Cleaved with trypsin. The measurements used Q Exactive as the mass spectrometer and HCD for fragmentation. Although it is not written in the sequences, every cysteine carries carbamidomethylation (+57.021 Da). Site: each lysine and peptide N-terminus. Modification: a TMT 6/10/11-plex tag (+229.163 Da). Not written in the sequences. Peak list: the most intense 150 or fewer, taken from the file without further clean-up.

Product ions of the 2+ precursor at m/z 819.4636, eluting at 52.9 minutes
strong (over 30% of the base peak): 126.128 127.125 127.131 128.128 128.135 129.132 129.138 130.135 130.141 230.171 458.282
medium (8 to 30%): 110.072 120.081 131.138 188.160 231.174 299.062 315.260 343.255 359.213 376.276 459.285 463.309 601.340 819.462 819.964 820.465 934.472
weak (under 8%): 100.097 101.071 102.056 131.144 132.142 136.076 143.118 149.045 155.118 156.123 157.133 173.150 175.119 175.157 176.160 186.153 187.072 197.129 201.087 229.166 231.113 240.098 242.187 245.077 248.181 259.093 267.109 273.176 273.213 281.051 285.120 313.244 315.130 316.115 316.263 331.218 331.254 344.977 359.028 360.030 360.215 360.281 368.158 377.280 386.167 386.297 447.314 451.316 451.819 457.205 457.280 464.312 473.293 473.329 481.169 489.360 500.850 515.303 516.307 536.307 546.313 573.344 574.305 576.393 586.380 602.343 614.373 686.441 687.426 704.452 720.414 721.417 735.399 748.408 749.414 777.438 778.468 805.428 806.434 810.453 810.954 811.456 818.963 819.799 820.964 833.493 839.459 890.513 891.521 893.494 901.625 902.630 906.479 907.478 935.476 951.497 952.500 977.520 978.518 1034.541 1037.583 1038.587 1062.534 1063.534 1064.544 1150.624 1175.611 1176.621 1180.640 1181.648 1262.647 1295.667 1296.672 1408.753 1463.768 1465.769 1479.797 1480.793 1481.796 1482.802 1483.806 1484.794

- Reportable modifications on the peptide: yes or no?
  Yes. Modification(s): methylation on E3.

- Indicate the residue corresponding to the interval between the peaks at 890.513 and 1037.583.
  Observed difference: 147.070. Matching residue: phenylalanine (F). Residue mass: 147.068.

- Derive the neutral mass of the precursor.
  Neutral mass: 1636.913 Da; formula: (m/z − 1.00728) × 2.

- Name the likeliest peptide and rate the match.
  LDE(+14.02)FGEQLSK
Posterior probability: 0.90
Alternatives: none found

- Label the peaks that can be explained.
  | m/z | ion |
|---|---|
| 101.071 | imm. Q |
| 102.056 | imm. E |
| 120.081 | imm. F |
| 126.128 | tag reporter |
| 127.125 | tag reporter |
| 127.131 | tag reporter |
| 128.128 | tag reporter |
| 128.135 | tag reporter |
| 129.132 | tag reporter |
| 129.138 | tag reporter |
| 130.135 | tag reporter |
| 130.141 | tag reporter |
| 131.138 | tag reporter |
| 131.144 | tag reporter |
| 132.142 | tag reporter isotope |
| 230.171 | intact tag |
| 231.174 | intact tag isotope |
| 315.130 | int(GEQ) |
| 315.260 | a1 |
| 316.263 | a1 isotope |
| 343.255 | b1 |
| 376.276 | y1 |
| 377.280 | y1 isotope |
| 458.282 | b2 |
| 459.285 | b2 isotope |
| 463.309 | y2 |
| 464.312 | y2 isotope |
| 573.344 | a3 |
| 576.393 | y3 |
| 601.340 | b3 |
| 602.343 | b3 isotope |
| 686.441 | y4-H2O |
| 687.426 | y4-NH3 |
| 704.452 | y4 |
| 720.414 | a4 |
| 721.417 | a4 isotope |
| 748.408 | b4 |
| 749.414 | b4 isotope |
| 777.438 | a5 |
| 805.428 | b5 |
| 806.434 | b5 isotope |
| 810.453 | precursor-H2O²⁺ |
| 810.954 | precursor-H2O²⁺ isotope |
| 811.456 | precursor-H2O²⁺ 2nd isotope |
| 819.462 | precursor²⁺ |
| 819.964 | precursor²⁺ isotope |
| 820.465 | precursor²⁺ 2nd isotope |
| 820.964 | precursor²⁺ 3rd isotope |
| 833.493 | y5 |
| 890.513 | y6 |
| 891.521 | y6 isotope |
| 906.479 | a6 |
| 907.478 | a6 isotope |
| 934.472 | b6 |
| 935.476 | b6 isotope |
| 1034.541 | a7 |
| 1037.583 | y7 |
| 1038.587 | y7 isotope |
| 1062.534 | b7 |
| 1063.534 | b7 isotope |
| 1064.544 | b7 2nd isotope |
| 1175.611 | b8 |
| 1176.621 | b8 isotope |
| 1180.640 | y8 |
| 1181.648 | y8 isotope |
| 1262.647 | b9 |
| 1295.667 | y9 |
| 1296.672 | y9 isotope |

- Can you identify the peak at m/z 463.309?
  What appears at m/z 463.309 is y2, namely the last 2 residues (SK), charge 1+.

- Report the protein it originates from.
  Sarcoplasmic/endoplasmic reticulum calcium ATPase 1 (Atp2a1, Q8R429), residues 253 to 262; the same sequence is also encoded elsewhere (other genes: 1).